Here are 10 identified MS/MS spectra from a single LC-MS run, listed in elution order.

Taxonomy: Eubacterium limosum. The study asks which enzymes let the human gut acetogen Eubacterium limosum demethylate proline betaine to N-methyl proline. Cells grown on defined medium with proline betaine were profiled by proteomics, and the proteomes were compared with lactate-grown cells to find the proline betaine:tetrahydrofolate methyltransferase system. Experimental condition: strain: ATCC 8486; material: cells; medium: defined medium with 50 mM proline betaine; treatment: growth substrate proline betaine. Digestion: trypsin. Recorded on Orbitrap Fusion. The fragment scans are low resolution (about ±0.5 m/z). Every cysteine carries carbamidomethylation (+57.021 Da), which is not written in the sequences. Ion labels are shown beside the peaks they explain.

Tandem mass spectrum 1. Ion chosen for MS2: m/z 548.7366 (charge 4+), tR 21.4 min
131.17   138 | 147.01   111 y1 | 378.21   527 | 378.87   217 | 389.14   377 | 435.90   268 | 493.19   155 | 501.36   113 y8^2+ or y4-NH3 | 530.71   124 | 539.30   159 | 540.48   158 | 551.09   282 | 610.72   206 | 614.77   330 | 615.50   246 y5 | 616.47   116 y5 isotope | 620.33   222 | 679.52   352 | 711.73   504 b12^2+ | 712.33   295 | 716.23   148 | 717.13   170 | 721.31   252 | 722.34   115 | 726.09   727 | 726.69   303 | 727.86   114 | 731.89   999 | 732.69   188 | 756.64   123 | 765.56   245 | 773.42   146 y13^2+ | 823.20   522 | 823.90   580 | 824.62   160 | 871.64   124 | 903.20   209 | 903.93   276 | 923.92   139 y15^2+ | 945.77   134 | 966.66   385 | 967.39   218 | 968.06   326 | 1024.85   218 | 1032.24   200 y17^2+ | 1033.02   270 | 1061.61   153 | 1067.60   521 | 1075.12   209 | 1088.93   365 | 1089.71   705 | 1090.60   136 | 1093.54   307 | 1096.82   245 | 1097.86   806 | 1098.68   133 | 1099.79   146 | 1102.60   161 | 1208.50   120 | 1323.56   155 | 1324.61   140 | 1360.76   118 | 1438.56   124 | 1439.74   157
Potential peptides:
1) EDTWDGDEKDDDRPIEEK (very likely)
Modified residues: none
Precursor error: -0.7 ppm
Bonds covered: 6 of 17
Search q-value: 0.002
Organism: Eubacterium limosum

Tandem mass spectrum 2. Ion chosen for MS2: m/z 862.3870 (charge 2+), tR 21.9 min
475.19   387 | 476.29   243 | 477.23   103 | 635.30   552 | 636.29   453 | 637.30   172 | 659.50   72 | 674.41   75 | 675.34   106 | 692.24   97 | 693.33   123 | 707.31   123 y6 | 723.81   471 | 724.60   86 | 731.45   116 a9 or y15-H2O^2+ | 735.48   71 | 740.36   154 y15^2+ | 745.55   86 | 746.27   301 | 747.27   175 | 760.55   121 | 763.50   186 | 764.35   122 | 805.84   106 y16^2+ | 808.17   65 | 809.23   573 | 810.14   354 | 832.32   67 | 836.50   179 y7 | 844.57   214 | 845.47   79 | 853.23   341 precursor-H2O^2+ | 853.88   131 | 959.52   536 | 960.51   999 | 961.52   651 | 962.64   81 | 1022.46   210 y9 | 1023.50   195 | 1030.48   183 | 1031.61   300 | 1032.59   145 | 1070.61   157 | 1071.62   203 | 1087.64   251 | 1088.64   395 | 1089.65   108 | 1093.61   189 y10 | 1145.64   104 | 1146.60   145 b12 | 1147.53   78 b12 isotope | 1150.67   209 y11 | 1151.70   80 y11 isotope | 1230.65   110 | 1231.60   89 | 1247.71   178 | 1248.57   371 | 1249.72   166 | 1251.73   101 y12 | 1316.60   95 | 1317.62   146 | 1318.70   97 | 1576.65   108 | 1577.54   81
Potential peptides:
1) LMGGNTGAGEEECASIK (very likely)
Modified residues: only the fixed ones
Precursor error: +2.4 ppm
Bonds covered: 9 of 16
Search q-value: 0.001

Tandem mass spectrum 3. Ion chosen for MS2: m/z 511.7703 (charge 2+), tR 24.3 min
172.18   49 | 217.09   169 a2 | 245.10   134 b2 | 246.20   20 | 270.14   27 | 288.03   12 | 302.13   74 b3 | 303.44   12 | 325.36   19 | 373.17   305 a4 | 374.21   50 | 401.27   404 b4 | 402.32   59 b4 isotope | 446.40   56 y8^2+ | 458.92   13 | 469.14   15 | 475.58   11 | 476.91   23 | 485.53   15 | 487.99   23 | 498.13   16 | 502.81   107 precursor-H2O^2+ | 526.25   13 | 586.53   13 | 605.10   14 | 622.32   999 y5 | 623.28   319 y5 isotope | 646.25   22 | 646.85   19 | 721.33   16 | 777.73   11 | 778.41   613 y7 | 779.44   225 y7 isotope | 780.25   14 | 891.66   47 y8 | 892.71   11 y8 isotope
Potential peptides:
1) MLGVPYSQK (near certain)
Modified residues: none
Precursor error: -0.6 ppm
Bonds covered: 4 of 8
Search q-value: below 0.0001

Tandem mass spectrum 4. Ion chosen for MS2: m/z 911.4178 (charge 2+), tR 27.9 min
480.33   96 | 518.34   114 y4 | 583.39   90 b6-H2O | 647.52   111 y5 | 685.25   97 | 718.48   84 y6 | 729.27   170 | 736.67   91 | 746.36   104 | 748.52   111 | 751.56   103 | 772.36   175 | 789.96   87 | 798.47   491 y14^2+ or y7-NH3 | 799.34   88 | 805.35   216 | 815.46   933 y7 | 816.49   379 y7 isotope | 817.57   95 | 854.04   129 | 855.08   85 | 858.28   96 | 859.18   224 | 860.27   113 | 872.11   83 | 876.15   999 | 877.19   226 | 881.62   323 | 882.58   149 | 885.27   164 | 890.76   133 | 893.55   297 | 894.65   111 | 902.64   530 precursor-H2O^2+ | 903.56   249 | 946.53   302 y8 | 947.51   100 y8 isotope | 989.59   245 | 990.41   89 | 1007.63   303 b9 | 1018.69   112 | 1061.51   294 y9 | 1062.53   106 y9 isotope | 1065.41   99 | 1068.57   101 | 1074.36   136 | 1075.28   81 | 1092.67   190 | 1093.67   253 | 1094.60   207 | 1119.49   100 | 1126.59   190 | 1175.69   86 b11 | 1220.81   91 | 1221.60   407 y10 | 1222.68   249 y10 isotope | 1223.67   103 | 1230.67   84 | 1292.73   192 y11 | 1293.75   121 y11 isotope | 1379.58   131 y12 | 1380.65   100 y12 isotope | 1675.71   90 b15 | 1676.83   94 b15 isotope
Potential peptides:
1) ILTDSACDMPAEELEK (near certain)
Modified residues: only the fixed ones
Precursor error: +2.1 ppm
Bonds covered: 10 of 15
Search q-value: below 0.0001

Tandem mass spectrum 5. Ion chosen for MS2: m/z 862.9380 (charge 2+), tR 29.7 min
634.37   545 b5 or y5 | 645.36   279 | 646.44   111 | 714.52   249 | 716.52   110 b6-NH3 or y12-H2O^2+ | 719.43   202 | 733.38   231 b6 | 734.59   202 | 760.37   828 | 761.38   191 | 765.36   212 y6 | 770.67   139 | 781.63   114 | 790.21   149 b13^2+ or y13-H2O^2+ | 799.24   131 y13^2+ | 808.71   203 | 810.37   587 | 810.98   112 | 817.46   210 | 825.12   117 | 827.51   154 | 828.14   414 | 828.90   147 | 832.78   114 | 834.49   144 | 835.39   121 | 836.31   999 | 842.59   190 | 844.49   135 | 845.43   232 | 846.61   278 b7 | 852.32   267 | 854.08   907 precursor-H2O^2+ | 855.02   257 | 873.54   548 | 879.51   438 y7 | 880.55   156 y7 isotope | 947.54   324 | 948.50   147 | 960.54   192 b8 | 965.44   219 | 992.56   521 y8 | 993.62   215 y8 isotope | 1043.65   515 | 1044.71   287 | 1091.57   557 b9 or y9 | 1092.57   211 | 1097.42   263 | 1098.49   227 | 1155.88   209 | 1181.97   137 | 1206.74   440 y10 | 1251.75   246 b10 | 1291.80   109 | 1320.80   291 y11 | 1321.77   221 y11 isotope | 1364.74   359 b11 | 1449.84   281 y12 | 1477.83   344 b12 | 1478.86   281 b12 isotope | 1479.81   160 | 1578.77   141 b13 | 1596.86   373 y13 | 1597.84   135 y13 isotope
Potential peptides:
1) KFENDVLNMCIITK (near certain)
Modified residues: only the fixed ones
Precursor error: -1.3 ppm
Bonds covered: 11 of 13
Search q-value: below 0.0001
Organism: Eubacterium limosum

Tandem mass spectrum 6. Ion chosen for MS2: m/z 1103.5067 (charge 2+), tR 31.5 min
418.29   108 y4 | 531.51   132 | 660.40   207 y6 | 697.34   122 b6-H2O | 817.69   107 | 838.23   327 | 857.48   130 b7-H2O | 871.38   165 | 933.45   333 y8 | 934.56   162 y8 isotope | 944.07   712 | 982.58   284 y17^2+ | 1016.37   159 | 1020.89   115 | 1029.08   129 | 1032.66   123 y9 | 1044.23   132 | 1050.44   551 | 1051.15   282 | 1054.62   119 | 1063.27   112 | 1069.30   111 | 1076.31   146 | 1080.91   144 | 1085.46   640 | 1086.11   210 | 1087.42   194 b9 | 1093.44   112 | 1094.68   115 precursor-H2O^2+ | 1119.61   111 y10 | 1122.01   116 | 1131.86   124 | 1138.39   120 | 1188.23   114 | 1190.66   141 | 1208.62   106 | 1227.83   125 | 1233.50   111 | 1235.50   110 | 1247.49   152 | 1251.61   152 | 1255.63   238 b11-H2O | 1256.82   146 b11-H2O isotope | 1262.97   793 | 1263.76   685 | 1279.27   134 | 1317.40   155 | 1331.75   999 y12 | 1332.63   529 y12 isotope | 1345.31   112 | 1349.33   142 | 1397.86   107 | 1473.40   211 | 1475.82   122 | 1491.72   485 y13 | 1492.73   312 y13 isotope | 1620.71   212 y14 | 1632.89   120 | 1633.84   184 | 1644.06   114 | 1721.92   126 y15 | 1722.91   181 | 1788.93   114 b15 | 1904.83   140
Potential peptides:
1) ELIETECPDSVCIELDAGR (near certain)
Modified residues: only the fixed ones
Precursor error: +2.7 ppm
Bonds covered: 10 of 18
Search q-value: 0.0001

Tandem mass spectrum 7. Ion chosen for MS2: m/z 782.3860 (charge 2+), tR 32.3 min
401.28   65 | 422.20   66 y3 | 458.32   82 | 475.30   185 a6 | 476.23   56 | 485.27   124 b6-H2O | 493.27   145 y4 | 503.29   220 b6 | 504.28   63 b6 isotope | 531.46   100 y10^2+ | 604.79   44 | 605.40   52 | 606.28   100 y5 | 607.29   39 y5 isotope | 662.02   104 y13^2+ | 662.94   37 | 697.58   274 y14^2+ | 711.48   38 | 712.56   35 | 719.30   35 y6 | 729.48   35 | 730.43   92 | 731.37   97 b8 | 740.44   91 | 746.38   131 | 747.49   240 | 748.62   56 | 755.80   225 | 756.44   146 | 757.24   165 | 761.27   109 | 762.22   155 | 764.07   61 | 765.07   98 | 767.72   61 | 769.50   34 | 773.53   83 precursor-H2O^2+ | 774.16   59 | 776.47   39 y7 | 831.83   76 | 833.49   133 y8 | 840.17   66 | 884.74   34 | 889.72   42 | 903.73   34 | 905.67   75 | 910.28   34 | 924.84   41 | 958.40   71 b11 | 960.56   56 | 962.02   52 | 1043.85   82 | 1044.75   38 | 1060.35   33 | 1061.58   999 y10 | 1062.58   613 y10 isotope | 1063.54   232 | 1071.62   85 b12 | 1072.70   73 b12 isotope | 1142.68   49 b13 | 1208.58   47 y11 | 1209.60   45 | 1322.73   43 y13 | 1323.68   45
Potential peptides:
1) GIAGGFPMGGIIACDK (near certain)
Modified residues: only the fixed ones
Precursor error: -0.7 ppm
Bonds covered: 10 of 15
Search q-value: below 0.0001
Organism: Eubacterium limosum

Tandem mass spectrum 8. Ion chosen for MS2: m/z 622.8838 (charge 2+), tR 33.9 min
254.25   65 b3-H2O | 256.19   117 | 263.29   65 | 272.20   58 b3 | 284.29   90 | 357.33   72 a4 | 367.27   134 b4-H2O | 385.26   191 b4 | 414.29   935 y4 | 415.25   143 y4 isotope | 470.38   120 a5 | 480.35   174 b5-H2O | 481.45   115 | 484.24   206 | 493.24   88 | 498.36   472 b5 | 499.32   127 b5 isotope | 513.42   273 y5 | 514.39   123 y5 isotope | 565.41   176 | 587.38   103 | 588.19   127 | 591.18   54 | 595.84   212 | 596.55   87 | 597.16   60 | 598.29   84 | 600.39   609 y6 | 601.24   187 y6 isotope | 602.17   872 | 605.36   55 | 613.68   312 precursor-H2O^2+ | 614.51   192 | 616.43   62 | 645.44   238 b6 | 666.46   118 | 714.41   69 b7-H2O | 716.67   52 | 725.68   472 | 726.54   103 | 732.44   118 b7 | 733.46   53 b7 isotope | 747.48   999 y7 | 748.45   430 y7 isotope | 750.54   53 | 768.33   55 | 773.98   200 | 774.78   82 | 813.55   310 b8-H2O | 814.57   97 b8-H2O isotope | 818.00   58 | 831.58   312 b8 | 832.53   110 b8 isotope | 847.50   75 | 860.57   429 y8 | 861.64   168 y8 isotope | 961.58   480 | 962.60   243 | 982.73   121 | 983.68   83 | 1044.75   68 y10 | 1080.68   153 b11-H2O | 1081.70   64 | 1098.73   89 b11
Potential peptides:
1) LSALLFSVPAVK (near certain)
Modified residues: none
Precursor error: -0.8 ppm
Bonds covered: 8 of 11
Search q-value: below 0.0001
Organism: Eubacterium limosum

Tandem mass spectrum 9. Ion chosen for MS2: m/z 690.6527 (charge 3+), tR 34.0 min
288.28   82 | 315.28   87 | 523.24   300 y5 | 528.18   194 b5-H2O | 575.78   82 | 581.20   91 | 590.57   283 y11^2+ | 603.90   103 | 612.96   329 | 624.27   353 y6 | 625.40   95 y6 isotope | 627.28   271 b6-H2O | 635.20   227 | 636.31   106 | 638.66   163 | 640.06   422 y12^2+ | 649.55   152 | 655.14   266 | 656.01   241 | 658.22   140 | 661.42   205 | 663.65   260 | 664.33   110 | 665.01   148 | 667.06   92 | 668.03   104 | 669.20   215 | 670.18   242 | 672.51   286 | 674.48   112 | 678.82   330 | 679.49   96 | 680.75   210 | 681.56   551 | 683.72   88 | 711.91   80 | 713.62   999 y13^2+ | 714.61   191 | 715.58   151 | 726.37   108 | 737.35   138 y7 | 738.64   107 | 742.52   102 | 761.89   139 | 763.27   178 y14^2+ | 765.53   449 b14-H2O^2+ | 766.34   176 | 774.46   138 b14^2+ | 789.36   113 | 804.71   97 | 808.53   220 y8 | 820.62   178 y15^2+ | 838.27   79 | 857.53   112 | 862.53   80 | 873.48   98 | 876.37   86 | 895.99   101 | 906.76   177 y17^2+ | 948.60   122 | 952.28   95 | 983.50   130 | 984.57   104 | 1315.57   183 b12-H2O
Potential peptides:
1) EEGDDVFVHFSAITGDGFK (near certain)
Modified residues: none
Precursor error: -0.7 ppm
Bonds covered: 10 of 18
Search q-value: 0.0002
Organism: Eubacterium limosum

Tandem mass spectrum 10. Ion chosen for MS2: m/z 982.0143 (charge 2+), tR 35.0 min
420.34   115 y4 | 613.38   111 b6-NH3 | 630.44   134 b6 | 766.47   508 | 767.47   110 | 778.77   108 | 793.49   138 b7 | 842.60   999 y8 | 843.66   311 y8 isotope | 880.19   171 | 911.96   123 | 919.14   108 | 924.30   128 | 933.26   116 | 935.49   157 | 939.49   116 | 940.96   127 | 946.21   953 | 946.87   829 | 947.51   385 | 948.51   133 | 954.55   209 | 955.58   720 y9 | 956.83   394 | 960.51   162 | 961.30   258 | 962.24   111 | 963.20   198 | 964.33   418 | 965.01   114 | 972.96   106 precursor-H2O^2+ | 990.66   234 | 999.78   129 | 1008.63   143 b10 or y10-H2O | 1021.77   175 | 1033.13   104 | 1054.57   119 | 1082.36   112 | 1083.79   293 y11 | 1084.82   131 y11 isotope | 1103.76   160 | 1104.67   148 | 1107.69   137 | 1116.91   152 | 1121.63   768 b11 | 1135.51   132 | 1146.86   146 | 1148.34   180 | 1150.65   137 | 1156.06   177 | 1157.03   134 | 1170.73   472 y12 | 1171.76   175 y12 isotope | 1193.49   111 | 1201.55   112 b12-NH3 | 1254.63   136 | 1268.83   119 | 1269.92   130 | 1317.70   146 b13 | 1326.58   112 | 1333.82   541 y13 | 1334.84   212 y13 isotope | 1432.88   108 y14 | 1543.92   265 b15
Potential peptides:
1) MLNGDVYSGAIPVLLSEGK (very likely)
Modified residues: none
Precursor error: +0.4 ppm
Bonds covered: 8 of 18
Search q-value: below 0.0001
Organism: Eubacterium limosum